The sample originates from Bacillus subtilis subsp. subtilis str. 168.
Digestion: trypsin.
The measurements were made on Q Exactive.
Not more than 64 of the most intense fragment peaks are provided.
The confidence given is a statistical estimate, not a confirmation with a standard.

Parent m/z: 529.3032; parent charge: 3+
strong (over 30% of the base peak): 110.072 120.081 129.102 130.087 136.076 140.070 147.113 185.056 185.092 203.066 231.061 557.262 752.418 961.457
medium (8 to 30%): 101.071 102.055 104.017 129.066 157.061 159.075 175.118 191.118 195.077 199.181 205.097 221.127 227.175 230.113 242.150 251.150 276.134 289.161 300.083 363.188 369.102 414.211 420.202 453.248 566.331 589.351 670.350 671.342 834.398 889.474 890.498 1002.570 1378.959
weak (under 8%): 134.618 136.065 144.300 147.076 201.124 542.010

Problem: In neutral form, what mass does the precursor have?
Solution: Take the m/z, subtract 1.00728, multiply what remains by 3, and you get 1584.888 Da.

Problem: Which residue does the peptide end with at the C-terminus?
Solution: Lysine, K.

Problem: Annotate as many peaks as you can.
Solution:
147.113 → y1
363.188 → y3
589.351 → y5
752.418 → y6
889.474 → y7
1002.570 → y8
230.113 → b2
129.102 → y1-H2O
130.087 → y1-NH3
453.248 → b5-H2O
566.331 → b6-H2O
101.071 → a1
242.150 → int GAL
414.211 → int LHY
102.055 → Imm-E
110.072 → Imm-H
136.076 → Imm-Y

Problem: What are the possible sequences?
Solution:
#1 QTGALLLHYLLSEK: very strong

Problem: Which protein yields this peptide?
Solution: Phosphoglucomutase (pgcA, P18159), residues 327 to 340.

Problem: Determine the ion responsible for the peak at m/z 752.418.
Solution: m/z 752.418: y6, the last 6 residues (YLLSEK), charge 1+.